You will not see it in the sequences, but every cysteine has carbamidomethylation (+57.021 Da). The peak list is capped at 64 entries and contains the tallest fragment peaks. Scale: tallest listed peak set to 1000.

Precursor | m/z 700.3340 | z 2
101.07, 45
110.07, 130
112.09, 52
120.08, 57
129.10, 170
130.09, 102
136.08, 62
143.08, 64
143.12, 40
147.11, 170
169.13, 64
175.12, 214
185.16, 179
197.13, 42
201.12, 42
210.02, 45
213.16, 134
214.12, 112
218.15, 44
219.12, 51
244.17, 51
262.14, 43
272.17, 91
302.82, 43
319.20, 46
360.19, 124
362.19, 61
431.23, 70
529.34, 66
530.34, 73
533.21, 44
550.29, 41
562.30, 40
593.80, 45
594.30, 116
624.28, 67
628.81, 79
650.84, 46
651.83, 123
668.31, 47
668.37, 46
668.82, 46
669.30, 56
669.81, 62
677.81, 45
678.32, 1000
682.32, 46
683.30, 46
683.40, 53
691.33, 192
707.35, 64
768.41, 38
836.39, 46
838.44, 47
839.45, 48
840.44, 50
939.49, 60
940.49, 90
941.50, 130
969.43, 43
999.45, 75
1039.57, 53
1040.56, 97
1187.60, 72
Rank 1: (+42.01)-TTRYEFEQQR - more likely than not
Neutral mass: 1398.653 Da
Peak identities:
101.07, 45 Imm-Q
110.07, 130 unknown
112.09, 52 Imm-R-NH3
120.08, 57 Imm-F
129.10, 170 unknown
130.09, 102 unknown
136.08, 62 Imm-Y
143.08, 64 unknown
143.12, 40 unknown
147.11, 170 unknown
169.13, 64 unknown
175.12, 214 y1
185.16, 179 unknown
197.13, 42 unknown
201.12, 42 unknown
210.02, 45 unknown
213.16, 134 unknown
214.12, 112 unknown
218.15, 44 unknown
219.12, 51 unknown
244.17, 51 unknown
262.14, 43 unknown
272.17, 91 unknown
302.82, 43 unknown
319.20, 46 unknown
360.19, 124 unknown
362.19, 61 unknown
431.23, 70 y3
529.34, 66 unknown
530.34, 73 unknown
533.21, 44 unknown
550.29, 41 unknown
562.30, 40 unknown
593.80, 45 unknown
594.30, 116 unknown
624.28, 67 unknown
628.81, 79 y9++
650.84, 46 unknown
651.83, 123 unknown
668.31, 47 unknown
668.37, 46 unknown
668.82, 46 unknown
669.30, 56 unknown
669.81, 62 unknown
677.81, 45 unknown
678.32, 1000 unknown
682.32, 46 unknown
683.30, 46 unknown
683.40, 53 unknown
691.33, 192 precursor-H2O++
707.35, 64 y5
768.41, 38 unknown
836.39, 46 y6
838.44, 47 unknown
839.45, 48 unknown
840.44, 50 unknown
939.49, 60 unknown
940.49, 90 unknown
941.50, 130 unknown
969.43, 43 b7
999.45, 75 y7
1039.57, 53 unknown
1040.56, 97 unknown
1187.60, 72 unknown

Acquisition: Taxonomy: Mus musculus. The sample: strain: C57BL/6; material: jejunum enterocytes. Proteins were subjected to digestion with trypsin. The fragmentation method was HCD.